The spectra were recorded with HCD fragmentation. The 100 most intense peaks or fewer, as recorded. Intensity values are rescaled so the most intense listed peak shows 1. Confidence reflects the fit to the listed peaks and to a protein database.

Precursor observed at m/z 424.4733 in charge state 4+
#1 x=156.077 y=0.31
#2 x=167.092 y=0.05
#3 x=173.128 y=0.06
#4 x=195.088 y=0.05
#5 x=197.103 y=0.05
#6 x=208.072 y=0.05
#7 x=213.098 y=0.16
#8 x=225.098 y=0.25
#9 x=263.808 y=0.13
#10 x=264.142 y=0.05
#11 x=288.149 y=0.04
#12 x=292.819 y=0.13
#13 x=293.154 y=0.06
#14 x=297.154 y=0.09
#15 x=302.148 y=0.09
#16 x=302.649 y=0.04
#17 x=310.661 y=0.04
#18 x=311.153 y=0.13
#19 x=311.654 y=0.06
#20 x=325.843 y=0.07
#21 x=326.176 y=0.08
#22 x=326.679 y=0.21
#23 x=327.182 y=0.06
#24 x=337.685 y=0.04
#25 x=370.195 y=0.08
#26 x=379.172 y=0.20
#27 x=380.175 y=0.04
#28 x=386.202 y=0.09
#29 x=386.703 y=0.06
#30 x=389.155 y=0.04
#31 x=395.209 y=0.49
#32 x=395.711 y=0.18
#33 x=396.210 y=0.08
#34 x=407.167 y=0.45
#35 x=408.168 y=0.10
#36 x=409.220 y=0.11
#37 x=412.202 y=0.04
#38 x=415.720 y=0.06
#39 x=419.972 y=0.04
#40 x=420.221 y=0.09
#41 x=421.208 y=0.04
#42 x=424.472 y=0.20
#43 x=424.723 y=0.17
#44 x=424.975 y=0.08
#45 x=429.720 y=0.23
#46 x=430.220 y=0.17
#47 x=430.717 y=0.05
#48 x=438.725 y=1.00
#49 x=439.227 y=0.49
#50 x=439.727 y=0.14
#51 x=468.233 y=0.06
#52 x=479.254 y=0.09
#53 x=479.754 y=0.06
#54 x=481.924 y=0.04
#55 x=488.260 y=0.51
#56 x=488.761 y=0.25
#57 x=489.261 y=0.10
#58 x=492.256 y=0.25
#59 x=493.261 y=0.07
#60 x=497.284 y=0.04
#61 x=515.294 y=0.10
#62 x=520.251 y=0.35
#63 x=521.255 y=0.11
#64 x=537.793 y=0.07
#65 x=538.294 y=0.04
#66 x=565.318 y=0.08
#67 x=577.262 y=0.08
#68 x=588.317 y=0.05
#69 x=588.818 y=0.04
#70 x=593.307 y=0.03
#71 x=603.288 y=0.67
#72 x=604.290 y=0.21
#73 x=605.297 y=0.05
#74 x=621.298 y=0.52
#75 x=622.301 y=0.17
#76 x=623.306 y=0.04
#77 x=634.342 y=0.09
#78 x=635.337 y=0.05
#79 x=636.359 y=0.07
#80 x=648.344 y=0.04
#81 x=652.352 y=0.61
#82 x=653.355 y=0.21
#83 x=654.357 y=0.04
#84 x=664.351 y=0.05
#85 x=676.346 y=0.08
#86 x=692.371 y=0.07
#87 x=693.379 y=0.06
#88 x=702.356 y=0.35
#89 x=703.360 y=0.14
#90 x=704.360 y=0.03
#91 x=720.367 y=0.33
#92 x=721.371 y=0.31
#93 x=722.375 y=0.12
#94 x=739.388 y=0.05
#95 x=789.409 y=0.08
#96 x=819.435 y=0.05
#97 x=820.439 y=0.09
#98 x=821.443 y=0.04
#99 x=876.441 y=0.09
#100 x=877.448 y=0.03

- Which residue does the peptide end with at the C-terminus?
  H, histidine.

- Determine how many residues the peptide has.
  A total of 16 residues.

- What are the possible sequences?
  (-17.03)-QGTHITVVSHSRPVGH
Assignment confidence: 99%
Could also be: none close

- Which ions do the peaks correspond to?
  y8++ 438.73, b6-H2O 603.29, y6 652.35, b6 621.30, y9++ 488.26, y8++ isotope 439.23, y7++ 395.21, b4 407.17, b5 520.25, b7-H2O 702.36, b7 720.37, b7 isotope 721.37, y1 156.08, y9++ isotope 488.76, internal SH 225.10, a5 492.26, y8-H2O++ 429.72, b6-H2O isotope 604.29, y6++ 326.68, y6 isotope 653.36, prec++++ 424.47, a4 379.17, y7++ isotope 395.71, b6 isotope 622.30, prec++++ isotope 424.72, y8-H2O++ isotope 430.22, y2 213.10, b7-H2O isotope 703.36, y8++ 2nd isotope 439.73, b6++ 311.15, y8+++ 292.82, y7+++ 263.81, b7 2nd isotope 722.38, b5 isotope 521.26, y4 409.22, b4 isotope 408.17, y9++ 2nd isotope 489.26, y6-H2O 634.34, b6-H2O++ 302.15, prec-NH3++++ 420.22, y9-H2O++ 479.25, y8 876.44, y7-H2O++ 386.20, prec++++ 2nd isotope 424.98, y9+++ isotope 326.18, y7 789.41, y5 565.32, y7++ 2nd isotope 396.21, y10++ 537.79, a7 692.37, a5 isotope 493.26, y9+++ 325.84, y7-H2O++ isotope 386.70, internal SHSR 468.23, y8+++ isotope 293.15, y6++ isotope 327.18, a7 isotope 693.38, b6++ isotope 311.65, y9-H2O++ isotope 479.75, y7+++ isotope 264.14, y11++ 588.32, y2-H2O 195.09, internal SH-CO 197.10, b6-H2O 2nd isotope 605.30, b8 819.44, y6 2nd isotope 654.36, y10++ isotope 538.29, a4 isotope 380.18, y11++ isotope 588.82, b6 2nd isotope 623.31, b4-H2O 389.16, b6-H2O++ isotope 302.65, prec-H2O++++ 419.97, a6 593.31, b7-H2O 2nd isotope 704.36, y8 isotope 877.45

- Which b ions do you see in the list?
  b4, b5, b6, b7 and b8.

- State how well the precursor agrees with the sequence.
  Computed m/z 424.4735, giving -0.4 ppm error.

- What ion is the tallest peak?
  At m/z 438.725 the ion is y8++, which denotes the last 8 residues (SHSRPVGH), charge 2+.